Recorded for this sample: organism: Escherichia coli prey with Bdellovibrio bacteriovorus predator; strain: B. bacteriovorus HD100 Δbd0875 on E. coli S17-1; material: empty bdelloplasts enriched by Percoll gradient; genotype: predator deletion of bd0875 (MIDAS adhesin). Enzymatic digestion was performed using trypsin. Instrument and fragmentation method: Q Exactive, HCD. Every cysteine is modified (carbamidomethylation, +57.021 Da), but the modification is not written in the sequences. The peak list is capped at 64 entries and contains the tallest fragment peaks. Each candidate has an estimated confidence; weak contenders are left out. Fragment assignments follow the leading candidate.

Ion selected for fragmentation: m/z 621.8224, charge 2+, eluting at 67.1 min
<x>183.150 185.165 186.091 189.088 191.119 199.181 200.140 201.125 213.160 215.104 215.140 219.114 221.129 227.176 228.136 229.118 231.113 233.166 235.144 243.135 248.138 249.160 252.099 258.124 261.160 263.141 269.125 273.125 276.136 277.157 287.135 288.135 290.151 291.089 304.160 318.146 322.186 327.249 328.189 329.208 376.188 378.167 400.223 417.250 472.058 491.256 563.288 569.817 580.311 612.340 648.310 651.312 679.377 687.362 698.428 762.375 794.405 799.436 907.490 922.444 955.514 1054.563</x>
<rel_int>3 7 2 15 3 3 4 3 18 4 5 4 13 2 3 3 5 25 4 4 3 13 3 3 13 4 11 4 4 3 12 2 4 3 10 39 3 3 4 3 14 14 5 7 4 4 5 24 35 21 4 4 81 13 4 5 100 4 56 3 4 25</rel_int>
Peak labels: 304.160 y2; 417.250 y3; 580.311 y4; 679.377 y5; 794.405 y6; 907.490 y7; 1054.563 y8; 189.088 b2; 287.135 y2-NH3; 400.223 y3-NH3; 563.288 y4-NH3; 318.146 b3-H2O; 201.125 internal LD-CO; 215.104 internal DV; 215.140 internal IE-CO; 229.118 internal LD; 233.166 internal FL-CO; 235.144 internal VY-CO; 243.135 internal IE; 249.160 internal YI-CO; 261.160 internal FL; 263.141 internal VY; 277.157 internal YI; 328.189 internal LDV; 376.188 internal FLD; 378.167 internal DVY
Matches:
1) STFLDVYIER (firm)
Formula: C57H87N13O18
Precursor mass error: +0.8 ppm
Backbone bonds with an ion: 7 of 9